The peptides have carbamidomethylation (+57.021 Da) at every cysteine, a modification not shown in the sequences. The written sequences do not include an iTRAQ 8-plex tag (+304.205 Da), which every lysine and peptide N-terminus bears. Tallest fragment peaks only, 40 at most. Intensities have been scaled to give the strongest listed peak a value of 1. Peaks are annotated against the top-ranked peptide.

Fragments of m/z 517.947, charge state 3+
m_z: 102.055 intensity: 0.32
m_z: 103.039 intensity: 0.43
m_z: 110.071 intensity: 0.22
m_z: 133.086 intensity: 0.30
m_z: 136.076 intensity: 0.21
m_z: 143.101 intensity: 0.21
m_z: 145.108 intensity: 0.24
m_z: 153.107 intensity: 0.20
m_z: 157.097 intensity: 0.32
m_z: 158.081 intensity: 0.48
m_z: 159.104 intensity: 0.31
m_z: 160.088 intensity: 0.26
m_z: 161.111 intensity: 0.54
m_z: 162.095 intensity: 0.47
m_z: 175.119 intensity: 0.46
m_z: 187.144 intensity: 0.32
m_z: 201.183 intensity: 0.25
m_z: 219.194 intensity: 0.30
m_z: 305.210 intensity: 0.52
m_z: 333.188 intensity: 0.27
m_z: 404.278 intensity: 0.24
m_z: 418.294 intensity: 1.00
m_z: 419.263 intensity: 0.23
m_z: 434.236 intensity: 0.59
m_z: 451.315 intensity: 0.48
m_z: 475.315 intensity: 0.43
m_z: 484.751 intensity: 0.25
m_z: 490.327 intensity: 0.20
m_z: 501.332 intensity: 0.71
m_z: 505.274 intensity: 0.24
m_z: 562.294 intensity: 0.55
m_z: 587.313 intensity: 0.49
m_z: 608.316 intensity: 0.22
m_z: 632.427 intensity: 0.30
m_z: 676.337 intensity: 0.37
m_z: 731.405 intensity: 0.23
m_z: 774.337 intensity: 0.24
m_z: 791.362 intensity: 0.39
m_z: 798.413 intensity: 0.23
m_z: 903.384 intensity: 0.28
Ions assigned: 175.119: y1+ +R, 333.188: y3+ +GT, 434.236: y4+ +T, 505.274: y5+ +A, 562.294: y6+ +G, 676.337: y7+ +N, 791.362: y8+ +D, 418.294: b1+ +I, 632.427: b3+ +TL, 774.337: y8-NH3+, 903.384: y9-NH3+, 501.332: b2-H2O+, 102.055: imm. E, 305.210: whole tag
Assignment: ITLEDNGATGTR
Reliability: very strong
Runners-up: -
Calculated monoisotopic mass: 1550.8207 Da | Share of listed intensity explained: 44% | Cleavages seen: 9 of 11 | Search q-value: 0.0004 | Neutral mass: 1550.819 Da | Order taken from the database: T2-L3, G10-T11

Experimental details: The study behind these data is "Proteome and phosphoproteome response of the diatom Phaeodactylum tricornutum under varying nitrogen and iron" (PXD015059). The specimen is from Phaeodactylum tricornutum. Sample conditions: material: cells. Digestion protease: trypsin. Instrument for these spectra: LTQ Orbitrap Velos.